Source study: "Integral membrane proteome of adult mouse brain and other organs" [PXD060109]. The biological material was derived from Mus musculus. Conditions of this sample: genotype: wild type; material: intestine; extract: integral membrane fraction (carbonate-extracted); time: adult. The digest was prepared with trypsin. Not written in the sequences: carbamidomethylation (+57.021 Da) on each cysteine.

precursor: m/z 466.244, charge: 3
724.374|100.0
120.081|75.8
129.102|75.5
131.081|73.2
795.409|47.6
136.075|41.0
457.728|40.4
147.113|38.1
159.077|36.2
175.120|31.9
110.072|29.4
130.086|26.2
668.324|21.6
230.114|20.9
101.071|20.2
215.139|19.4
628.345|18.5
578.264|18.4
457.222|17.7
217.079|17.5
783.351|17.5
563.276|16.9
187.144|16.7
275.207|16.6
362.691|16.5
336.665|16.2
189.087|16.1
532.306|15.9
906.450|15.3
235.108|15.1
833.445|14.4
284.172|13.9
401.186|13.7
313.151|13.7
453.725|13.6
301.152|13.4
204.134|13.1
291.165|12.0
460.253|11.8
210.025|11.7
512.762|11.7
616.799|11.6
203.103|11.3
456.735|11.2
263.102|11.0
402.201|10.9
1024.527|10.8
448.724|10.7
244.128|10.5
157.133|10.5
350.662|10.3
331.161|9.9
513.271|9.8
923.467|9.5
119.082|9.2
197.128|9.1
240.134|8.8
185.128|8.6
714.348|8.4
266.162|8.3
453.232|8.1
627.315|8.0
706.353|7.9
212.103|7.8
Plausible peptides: {"SAITTQAPNTQHK": "high"}
Elemental formula: C58H97N19O21; Calculated mass: 1395.7106 Da; Matched intensity: 49%; Backbone bonds with an ion: 8 of 12; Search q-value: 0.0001; Protein: CRS1C-3 (Defa39, Q9D848); Location: 102-114; Organism: Mus musculus; Measured neutral mass: 1395.710 Da
Annotated peaks: immonium Q at 101.07 | immonium H at 110.07 | y(1)-H2O at 129.10 | y(1)-NH3 at 130.09 | a(2) at 131.08 | y(1) at 147.11 | b(2) at 159.08 | y(2)-H2O at 266.16 | y(2) at 284.17 | internal-TQA at 301.15 | internal-PNT at 313.15 | internal-TTQ at 331.16 | y(6)(2+) at 362.69 | internal-TTQA at 402.20 | y(8)-H2O(2+) at 453.23 | y(8)-NH3(2+) at 453.73 | y(9)(2+) at 512.76 | internal-PNTQH at 578.26 | b(12)-H2O(2+) at 616.80 | y(5) at 627.32 | y(6) at 724.37 | y(7) at 795.41 | y(8)-NH3 at 906.45 | y(8) at 923.47 | y(9) at 1024.53